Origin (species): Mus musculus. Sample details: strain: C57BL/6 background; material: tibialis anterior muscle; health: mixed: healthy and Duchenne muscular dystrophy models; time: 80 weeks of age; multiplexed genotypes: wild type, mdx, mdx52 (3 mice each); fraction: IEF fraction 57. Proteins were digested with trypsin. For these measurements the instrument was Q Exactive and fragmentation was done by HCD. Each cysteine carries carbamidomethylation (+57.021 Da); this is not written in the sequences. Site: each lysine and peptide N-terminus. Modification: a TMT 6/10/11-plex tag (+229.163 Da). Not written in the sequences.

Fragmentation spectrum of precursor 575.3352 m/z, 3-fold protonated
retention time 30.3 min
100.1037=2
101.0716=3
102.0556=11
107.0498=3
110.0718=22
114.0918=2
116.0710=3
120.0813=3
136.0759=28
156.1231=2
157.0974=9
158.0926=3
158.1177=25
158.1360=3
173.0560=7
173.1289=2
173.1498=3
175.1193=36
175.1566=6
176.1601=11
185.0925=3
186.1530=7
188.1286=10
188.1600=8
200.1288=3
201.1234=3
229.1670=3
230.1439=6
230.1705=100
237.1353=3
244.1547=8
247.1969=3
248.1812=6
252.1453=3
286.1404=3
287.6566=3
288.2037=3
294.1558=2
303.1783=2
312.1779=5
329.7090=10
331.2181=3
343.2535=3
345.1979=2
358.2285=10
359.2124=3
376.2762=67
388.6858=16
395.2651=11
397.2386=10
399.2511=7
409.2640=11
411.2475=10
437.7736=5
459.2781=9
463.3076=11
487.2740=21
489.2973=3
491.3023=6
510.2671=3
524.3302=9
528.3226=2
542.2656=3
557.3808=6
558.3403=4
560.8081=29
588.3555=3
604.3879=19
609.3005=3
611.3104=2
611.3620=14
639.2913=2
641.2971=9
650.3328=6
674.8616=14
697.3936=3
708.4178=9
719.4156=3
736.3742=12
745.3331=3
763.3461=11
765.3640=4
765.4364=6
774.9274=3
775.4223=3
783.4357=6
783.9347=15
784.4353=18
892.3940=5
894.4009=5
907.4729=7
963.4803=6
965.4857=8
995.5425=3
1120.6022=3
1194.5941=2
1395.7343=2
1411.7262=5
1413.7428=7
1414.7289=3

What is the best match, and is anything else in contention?
TKEGMDLDK - 0.99

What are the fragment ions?
immonium E 102.0556, whole tag 230.1705, b1 331.2181, y1 376.2762, b3^2 409.2640, b4^2 437.7736, y2 491.3023, b6^2 560.8081, y3 604.3879, b8^2 674.8616, y8^2 697.3936, y4 719.4156, y6 907.4729, b6 1120.6022

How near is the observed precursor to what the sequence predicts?
Theoretical m/z = 575.3338, thus error = +2.5 ppm.

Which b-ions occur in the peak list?
b1, b3, b4, b6 and b8.

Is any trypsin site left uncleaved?
1, namely after K2.

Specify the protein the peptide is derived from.
F-box only protein 40 (Fbxo40, P62932), residues 207 to 215.